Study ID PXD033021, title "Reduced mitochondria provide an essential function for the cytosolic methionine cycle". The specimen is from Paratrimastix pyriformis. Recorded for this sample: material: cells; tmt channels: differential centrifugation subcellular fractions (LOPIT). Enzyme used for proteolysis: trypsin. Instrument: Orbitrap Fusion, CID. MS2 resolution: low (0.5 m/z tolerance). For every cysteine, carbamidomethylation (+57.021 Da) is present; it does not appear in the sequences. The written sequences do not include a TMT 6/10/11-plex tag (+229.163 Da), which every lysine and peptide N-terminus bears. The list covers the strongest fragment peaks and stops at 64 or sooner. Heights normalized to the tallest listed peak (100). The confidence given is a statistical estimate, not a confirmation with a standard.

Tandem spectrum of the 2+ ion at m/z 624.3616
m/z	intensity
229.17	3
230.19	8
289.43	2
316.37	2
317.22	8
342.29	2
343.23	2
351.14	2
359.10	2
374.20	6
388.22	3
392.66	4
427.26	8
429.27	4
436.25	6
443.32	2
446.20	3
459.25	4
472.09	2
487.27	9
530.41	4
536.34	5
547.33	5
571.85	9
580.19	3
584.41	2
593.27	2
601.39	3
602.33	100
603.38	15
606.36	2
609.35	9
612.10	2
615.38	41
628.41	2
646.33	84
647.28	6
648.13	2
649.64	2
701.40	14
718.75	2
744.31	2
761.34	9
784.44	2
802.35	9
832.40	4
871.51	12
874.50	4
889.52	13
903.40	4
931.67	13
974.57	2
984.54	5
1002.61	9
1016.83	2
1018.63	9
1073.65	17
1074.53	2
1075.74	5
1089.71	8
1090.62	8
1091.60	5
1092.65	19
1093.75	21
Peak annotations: 602.33 -> b4 | 646.33 -> y6 | 615.38 -> p-H2O 2+ | 1073.65 -> b9 | 603.38 -> b4 isotope | 701.40 -> b5 | 931.67 -> y9 | 889.52 -> b7 | 871.51 -> b7-H2O | 761.34 -> y7 | 487.27 -> b3 | 1002.61 -> b8 | 802.35 -> b6 | 317.22 -> b1 | 374.20 -> b2 | 647.28 -> y6 isotope | 984.54 -> b8-H2O | 547.33 -> y5 | 874.50 -> y8 | 429.27 -> y4-NH3 | 459.25 -> a3 | 446.20 -> y4 | 229.17 -> y2-NH3 | 1074.53 -> b9 isotope | 342.29 -> y3-NH3 | 359.10 -> y3 | 584.41 -> b4-H2O | 628.41 -> y6-H2O | 784.44 -> b6-H2O
Leading candidate: SGIDVTSLAR (almost certain, 99%)
Mods: only the fixed ones
Elemental formula: C50[13C]4H95N14[15N]O18
Theoretical neutral mass: 1246.7084 Da
Mass error: +0.2 ppm
Explained intensity: 70%
Bond coverage: 9 of 9
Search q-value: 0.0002
Protein match: U3 small nucleolar RNA-associated protein 12 (PAPYR_6107, A0ABQ8UIC0)
Location: 61-70
Species: Paratrimastix pyriformis
Stretches of unproven order: none